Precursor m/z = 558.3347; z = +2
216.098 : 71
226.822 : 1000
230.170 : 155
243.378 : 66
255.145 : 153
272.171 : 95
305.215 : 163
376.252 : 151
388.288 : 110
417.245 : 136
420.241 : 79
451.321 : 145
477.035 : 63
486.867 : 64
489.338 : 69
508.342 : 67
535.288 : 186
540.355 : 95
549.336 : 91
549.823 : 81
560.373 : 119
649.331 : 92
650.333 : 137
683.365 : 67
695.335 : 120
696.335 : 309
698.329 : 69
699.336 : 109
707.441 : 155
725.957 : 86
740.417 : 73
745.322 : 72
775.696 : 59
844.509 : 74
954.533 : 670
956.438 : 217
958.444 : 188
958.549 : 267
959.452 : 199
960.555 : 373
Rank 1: (tmtpro)-ALAFHPR (98%)
Theoretical neutral mass: 1114.6572 Da
Mass error: -2.1 ppm
Intensity explained: 19%
Backbone bonds with an ion: 5 of 6
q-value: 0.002
Residues the ladder does not order: P6-R7
Annotation: 255.145 -> y2-NH3 | 272.171 -> y2 | 305.215 -> cleaved tag | 376.252 -> b1 | 489.338 -> b2 | 549.336 -> p-H2O 2+ | 549.823 -> p-NH3 2+ | 560.373 -> b3 | 707.441 -> b4 | 740.417 -> y6 | 844.509 -> b5

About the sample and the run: The protease here was trypsin. For these measurements the instrument was Orbitrap Fusion Lumos.